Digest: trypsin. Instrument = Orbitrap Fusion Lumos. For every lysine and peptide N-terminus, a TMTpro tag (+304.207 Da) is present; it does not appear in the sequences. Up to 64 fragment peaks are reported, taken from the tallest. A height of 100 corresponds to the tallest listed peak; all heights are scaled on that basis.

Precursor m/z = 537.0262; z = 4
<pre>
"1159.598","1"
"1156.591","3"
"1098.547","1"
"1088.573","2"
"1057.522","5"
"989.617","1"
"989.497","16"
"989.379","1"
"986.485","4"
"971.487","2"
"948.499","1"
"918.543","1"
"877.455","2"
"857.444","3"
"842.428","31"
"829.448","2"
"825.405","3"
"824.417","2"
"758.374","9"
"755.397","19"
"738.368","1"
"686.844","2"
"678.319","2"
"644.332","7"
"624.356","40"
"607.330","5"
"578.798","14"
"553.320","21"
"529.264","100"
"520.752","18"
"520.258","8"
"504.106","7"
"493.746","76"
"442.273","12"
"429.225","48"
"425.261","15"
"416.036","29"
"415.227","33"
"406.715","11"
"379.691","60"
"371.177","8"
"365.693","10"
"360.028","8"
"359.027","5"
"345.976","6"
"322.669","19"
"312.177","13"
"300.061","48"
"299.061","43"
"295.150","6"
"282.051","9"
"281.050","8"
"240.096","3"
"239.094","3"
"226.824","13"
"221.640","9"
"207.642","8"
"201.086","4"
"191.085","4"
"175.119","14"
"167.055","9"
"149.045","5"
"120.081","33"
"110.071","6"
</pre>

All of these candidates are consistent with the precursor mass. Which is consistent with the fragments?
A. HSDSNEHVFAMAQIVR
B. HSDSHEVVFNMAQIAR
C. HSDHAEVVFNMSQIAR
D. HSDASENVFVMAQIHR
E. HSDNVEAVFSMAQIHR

E

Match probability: 0.99
Matched peaks: 110.071 imm(H), 120.081 imm(F), 175.119 y1, 201.086 int. EA, 221.640 b1(2+), 295.150 y2-NH3, 312.177 y2, 322.669 b3(2+), 371.177 b4-NH3(2+), 379.691 b4(2+), 425.261 y3, 429.225 b5(2+), 442.273 b1, 493.746 b6(2+), 520.258 b7-H2O(2+), 520.752 b7-NH3(2+), 529.264 b7(2+), 553.320 y4, 578.798 b8(2+), 607.330 y5-NH3, 624.356 y5, 644.332 b3, 686.844 b10-H2O(2+), 738.368 y6-NH3, 755.397 y6, 758.374 b4, 824.417 y7-H2O, 825.405 y7-NH3, 829.448 a5, 842.428 y7, 857.444 b5, 971.487 y8-H2O, 986.485 b6, 989.497 y8, 1057.522 b7, 1088.573 y9, 1156.591 b8, 1159.598 y10